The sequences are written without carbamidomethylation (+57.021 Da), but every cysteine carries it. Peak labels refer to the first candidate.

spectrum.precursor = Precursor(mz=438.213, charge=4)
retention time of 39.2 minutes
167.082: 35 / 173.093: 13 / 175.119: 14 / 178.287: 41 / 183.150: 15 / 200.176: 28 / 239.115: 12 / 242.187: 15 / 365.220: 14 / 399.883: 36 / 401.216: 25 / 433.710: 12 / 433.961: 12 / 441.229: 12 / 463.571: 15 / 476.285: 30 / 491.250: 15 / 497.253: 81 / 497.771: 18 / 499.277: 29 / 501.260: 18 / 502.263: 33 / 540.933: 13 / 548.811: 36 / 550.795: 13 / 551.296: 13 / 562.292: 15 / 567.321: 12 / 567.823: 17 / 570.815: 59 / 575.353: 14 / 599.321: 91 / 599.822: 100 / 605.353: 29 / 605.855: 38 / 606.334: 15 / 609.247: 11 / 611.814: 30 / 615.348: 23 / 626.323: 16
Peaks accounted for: y13^3 = 497.253, y4 = 502.263, y3 = 401.216, y5 = 615.348, y8^2 = 497.771, y11^2 = 626.323, y9^2 = 562.292, y12^3 = 463.571, y1 = 175.119, y14^3 = 540.933, prec-H2O^4 = 433.710, y7^2 = 441.229, prec-H2O^4+i = 433.961, b6-H2O = 609.247
Putative IDs:
* EMTHAGELEHLTPER (99%)
Calculated mass: 1748.8152 Da
Bond coverage: 11 of 14
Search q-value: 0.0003
From protein: Multifunctional CCA protein (cca, Q8XBL4)
Order not fixed by the main ion series: A5-G6, E9-H10, P13-E14

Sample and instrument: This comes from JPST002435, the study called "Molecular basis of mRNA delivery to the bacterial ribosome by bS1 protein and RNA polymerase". Sample source (organism): Escherichia coli. The sample: fraction: peptide SEC fraction 10. Enzyme used for proteolysis: trypsin. Mass spectrometer Orbitrap Fusion Lumos, fragmentation HCD.